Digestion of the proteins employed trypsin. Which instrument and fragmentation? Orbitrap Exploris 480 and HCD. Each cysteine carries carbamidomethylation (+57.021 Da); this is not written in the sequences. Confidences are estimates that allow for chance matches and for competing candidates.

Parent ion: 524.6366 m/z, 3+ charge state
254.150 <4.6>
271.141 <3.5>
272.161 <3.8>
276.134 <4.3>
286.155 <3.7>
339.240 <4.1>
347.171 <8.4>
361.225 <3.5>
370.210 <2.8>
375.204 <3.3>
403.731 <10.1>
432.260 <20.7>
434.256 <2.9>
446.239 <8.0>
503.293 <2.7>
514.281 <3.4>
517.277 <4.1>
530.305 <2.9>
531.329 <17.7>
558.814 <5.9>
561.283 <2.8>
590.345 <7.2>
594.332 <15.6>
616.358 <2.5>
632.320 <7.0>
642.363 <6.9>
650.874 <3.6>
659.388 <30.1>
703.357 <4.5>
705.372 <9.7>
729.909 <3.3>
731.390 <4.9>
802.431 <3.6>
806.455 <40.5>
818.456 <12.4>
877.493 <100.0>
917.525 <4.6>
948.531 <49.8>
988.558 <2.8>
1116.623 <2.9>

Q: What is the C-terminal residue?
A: Arginine, i.e. R.

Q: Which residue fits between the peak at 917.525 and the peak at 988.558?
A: It works out to 71.033, which fits alanine (A) (residue mass 71.037).

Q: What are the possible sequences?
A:
1. LGTIAGAAVLDGVMKR | 99%

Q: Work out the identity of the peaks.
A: 434.256 (y3) | 590.345 (y5) | 705.372 (y6) | 818.456 (y7) | 917.525 (y8) | 988.558 (y9) | 530.305 (y10++) | 1116.623 (y11) | 558.814 (y11++) | 594.332 (y12++) | 650.874 (y13++) | 729.909 (y15++) | 272.161 (b3) | 642.363 (y13-NH3++) | 254.150 (b3-H2O) | 271.141 (int(AGAA))

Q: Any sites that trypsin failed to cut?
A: Total missed: 1 (after K15).